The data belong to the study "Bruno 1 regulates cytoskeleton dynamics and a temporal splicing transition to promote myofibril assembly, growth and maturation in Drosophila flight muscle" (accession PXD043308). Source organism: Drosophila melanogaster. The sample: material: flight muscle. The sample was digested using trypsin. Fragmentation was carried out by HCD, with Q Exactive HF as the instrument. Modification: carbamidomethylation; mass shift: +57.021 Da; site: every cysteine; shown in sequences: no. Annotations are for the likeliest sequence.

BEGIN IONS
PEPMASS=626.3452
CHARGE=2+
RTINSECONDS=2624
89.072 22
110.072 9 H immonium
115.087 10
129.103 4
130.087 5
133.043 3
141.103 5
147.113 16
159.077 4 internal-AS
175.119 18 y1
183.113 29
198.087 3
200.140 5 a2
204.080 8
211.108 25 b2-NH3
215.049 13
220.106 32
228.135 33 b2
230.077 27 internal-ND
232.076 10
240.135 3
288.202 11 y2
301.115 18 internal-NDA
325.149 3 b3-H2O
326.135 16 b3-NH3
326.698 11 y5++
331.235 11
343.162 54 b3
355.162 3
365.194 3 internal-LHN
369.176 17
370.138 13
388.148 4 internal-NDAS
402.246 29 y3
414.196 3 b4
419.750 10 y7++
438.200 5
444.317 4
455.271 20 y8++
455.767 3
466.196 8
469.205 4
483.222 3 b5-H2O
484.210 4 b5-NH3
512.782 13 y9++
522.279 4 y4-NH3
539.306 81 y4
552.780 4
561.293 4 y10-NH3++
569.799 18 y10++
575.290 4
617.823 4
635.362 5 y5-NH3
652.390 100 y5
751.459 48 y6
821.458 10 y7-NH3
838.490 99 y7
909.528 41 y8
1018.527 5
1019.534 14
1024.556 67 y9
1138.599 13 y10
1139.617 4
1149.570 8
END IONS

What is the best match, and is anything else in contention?
LNDASVLHNLR - very high, 99%

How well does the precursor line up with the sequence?
A theoretical m/z of 626.3438 puts the error at +2.2 ppm.

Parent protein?
RH59876p (Mhc-RB, B8A423), residues 97 to 107 (not unique: other genes encoding it, 2).

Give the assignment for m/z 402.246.
The peak at m/z 402.246 is the ion y3, which here means the last 3 residues (NLR), charge 1+.